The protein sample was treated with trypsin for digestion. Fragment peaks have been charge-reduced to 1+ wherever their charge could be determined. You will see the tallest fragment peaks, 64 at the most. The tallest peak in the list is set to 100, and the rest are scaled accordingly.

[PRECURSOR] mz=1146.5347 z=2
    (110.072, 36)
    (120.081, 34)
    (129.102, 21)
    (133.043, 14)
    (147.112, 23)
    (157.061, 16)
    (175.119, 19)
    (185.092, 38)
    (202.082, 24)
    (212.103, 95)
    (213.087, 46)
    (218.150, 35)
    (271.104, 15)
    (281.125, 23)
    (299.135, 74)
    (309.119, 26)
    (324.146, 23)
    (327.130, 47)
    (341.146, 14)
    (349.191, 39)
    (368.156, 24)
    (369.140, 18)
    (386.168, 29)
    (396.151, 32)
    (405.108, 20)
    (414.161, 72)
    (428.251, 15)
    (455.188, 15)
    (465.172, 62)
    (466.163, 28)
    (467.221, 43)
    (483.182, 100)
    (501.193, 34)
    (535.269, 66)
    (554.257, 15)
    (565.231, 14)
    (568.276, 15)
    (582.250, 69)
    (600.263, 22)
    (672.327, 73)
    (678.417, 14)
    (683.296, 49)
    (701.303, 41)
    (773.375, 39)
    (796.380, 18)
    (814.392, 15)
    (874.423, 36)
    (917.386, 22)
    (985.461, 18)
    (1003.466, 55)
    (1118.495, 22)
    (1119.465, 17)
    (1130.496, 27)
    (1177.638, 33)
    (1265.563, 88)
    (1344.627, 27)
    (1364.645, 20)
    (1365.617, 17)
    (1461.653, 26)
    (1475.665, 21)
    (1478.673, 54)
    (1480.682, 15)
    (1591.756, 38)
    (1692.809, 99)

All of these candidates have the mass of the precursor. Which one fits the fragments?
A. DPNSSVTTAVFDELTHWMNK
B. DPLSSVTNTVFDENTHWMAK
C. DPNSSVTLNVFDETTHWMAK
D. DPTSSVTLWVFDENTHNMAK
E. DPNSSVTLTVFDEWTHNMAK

C
Matched b and y ions by option: 10 for A, 9 for B, 21 for C, 6 for D and 14 for E.

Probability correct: 99%
Peak identities: 110.072 [imm H] | 120.081 [imm F] | 129.102 [y1-H2O] | 147.112 [y1] | 185.092 [a2] | 202.082 [int. NS] | 212.103 [int. PN] | 213.087 [b2] | 218.150 [y2] | 299.135 [a3] | 309.119 [b3-H2O] | 324.146 [int. HW] | 327.130 [b3] | 349.191 [y3] | 386.168 [a4] | 396.151 [b4-H2O] | 414.161 [b4] | 428.251 [int. VTLN] | 455.188 [int. HWM] | 483.182 [b5-H2O] | 501.193 [b5] | 535.269 [y4] | 582.250 [b6-H2O] | 600.263 [b6] | 672.327 [y5] | 683.296 [b7-H2O] | 701.303 [b7] | 773.375 [y6] | 796.380 [y13++] | 814.392 [b8] | 874.423 [y7] | 985.461 [y8-H2O] | 1003.466 [y8] | 1118.495 [y9] | 1265.563 [y10] | 1461.653 [y12-NH3] | 1478.673 [y12] | 1591.756 [y13] | 1692.809 [y14]